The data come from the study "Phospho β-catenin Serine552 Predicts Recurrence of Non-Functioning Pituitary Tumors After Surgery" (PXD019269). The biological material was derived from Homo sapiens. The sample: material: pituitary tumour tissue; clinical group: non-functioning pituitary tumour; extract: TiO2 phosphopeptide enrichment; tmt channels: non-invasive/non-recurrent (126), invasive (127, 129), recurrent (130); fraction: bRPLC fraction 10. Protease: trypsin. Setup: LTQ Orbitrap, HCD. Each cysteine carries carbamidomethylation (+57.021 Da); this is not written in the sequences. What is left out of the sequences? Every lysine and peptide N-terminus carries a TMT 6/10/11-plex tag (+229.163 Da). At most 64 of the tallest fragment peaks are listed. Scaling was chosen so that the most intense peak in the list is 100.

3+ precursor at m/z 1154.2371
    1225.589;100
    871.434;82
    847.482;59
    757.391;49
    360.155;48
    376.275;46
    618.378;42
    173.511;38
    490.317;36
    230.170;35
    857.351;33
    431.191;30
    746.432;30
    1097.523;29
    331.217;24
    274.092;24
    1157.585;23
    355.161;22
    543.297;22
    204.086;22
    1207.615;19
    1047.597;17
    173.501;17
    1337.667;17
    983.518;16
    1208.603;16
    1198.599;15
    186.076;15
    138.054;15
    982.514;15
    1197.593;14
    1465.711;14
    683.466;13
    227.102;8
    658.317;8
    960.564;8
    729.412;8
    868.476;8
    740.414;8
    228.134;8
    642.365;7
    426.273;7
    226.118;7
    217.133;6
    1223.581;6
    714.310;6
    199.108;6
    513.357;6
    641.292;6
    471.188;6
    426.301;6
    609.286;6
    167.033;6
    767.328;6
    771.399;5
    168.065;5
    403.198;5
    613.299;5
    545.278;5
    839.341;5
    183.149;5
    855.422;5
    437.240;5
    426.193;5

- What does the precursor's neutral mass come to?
  Mass (neutral) 3459.689 Da, computed as (m/z − 1.00728) × 3.

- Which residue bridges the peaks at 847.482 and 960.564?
  Observed 113.082, residue mass 113.084, matched to leucine or isoleucine (L/I).

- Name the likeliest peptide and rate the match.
  TPDVDNPEQPFDALNIEECSLTQQNK 0.99

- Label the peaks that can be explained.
  376.275 y_1+, 490.317 y_2+, 618.378 y_3+, 746.432 y_4+, 847.482 y_5+, 960.564 y_6+, 1047.597 y_7+, 1465.711 y_10+, 331.217 b_1+, 543.297 b_3+, 642.365 b_4+, 757.391 b_5+, 871.434 b_6+, 1097.523 b_8+, 1225.589 b_9+, 729.412 y_4-NH3+, 1197.593 a_9+, 199.108 PE-CO internal, 226.118 QP internal, 227.102 PE internal, 228.134 LN internal, 355.161 PEQ internal, 360.155 PFD internal, 431.191 PFDA internal, 658.317 PFDALN internal, 714.310 PEQPFD internal, 230.170 intact tag, 1198.599 a_9+ isotope

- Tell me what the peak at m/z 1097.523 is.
  That peak, m/z 1097.523, is b_8+: the first 8 residues (TPDVDNPE), charge 1+.

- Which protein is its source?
  DmX-like protein 1 (DMXL1, Q9Y485), residues 663 to 688.

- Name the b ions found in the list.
  b1, b3, b4, b5, b6, b8 and b9.